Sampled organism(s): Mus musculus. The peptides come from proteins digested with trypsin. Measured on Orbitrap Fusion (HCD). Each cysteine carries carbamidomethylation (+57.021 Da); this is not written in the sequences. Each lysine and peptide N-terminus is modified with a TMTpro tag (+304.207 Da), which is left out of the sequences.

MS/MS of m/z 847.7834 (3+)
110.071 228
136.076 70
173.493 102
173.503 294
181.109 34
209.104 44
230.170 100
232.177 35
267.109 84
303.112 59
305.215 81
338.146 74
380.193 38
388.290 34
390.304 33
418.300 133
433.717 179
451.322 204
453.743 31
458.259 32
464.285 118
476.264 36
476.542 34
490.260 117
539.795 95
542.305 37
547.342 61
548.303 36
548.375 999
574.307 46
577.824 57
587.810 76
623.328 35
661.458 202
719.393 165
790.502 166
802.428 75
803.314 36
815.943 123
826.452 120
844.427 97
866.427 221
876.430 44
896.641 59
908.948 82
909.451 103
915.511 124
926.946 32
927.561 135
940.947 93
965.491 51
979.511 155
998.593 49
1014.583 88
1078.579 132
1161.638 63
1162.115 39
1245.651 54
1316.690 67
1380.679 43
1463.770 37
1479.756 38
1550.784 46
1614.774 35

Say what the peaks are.
110.07 Imm-H, 136.08 Imm-Y, 181.11 internal AH-CO, 209.10 internal AH, 267.11 internal HE, 303.11 internal CAA, 305.22 intact tag, 338.15 internal AHE, 380.19 internal HEL, 390.30 a1, 418.30 b1, 451.32 y1, 464.29 y5²⁺, 547.34 b2, 548.38 y2, 661.46 y3, 719.39 b4, 790.50 y4, 802.43 b5-CH4SO, 826.45 precursor-CH4SO³⁺, 866.43 b5, 876.43 b13²⁺, 915.51 b6-CH4SO, 927.56 y5, 940.95 b14²⁺, 979.51 b6, 998.59 y6, 1014.58 b7-CH4SO, 1078.58 b7, 1245.65 b9-CH4SO, 1316.69 b10-CH4SO, 1380.68 b10, 1463.77 y10, 1479.76 b11-CH4SO, 1550.78 b12-CH4SO, 1614.77 b12

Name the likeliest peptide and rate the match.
{"IEGDM[Oxidation]IVCAAYAHELPK": "99%"}